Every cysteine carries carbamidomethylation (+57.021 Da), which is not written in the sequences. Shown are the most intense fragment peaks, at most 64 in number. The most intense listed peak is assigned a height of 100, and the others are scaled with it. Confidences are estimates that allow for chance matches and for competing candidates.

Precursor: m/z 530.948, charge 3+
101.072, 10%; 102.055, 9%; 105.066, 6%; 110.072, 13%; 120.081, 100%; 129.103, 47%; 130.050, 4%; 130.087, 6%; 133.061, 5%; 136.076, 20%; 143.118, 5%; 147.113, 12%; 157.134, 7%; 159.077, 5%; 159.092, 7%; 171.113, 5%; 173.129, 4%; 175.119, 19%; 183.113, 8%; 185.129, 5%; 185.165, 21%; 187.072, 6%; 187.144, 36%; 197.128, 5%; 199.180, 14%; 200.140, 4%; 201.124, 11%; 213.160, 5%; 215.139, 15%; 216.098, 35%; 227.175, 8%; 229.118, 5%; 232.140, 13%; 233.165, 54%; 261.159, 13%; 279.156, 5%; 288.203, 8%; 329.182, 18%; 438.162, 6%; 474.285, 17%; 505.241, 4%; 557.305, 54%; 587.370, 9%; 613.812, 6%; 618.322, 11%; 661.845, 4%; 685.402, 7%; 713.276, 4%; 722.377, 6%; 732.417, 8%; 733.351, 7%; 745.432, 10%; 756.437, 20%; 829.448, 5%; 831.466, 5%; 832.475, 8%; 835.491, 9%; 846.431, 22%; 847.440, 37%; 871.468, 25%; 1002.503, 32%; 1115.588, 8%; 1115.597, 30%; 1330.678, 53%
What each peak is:
immonium F 120.08
y5 557.31
a2 233.17
y12 1330.68
int. SQ 216.10
y9 1002.50
y8 871.47
y7 756.44
y1 175.12
int. LSQ 329.18
b2 261.16
y2 232.14
int. LS 201.12
immonium Q 101.07
immonium E 102.06
y10 1115.59
int. LS-H2O 183.11
y6 685.40
y11-NH3++ 613.81
int. DA 187.07
int. PV 197.13
int. VE 229.12
int. DA-CO 159.08
y5++ 279.16
int. AK 200.14
int. LS-CO 173.13
Putative IDs:
1) FLSQLMDAKPVEGR: firm
Modified residues: none
Calculated monoisotopic mass: 1589.8236 Da
Intensity explained: 54%
Measured neutral mass: 1589.822 Da
Order taken from the database: F1-L2, S3-Q4, P10-E12

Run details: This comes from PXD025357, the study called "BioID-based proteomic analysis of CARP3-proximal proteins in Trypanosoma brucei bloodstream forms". The sample under study is from Trypanosoma brucei. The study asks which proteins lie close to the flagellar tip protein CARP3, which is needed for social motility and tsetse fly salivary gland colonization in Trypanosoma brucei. Sample details: material: cells; time: bloodstream form. Enzymatic digestion was performed using trypsin. Note that the instrument was Q Exactive. The software merged each recognised isotope cluster into one peak at charge 1.